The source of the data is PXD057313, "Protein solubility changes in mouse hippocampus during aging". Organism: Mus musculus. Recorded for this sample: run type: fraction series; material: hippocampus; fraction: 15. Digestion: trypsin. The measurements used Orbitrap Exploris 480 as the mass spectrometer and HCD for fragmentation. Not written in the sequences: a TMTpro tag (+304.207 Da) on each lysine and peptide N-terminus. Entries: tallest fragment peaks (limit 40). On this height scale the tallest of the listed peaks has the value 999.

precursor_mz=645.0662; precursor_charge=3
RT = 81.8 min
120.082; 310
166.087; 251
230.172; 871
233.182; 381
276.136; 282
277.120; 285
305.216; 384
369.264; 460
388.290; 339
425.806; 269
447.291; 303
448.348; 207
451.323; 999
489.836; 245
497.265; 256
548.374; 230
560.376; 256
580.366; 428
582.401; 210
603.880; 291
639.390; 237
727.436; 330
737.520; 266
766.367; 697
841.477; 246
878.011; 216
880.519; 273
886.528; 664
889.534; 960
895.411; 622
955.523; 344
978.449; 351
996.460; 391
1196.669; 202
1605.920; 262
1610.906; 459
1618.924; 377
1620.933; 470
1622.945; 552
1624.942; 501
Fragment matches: 120.082 = imm F, 305.216 = tag ion, 369.264 = b1 2+, 425.806 = b2 2+, 451.323 = y1, 489.836 = b3 2+, 580.366 = y2, 603.880 = b5 2+, 639.390 = parent-NH3 3+, 727.436 = y3, 737.520 = b1, 841.477 = y4, 955.523 = y5, 1196.669 = y7
Proposed sequence: KIQNNFEK
Estimated confidence: confident
PTMs: only the fixed ones
Elemental formula: C69[13C]21H148N16[15N]6O23
Calculated mass: 1932.1614 Da
Precursor mass error: +7.9 ppm
Explained intensity: 32%
Cleavages seen: 7 of 7
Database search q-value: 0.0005
Order taken from the database: none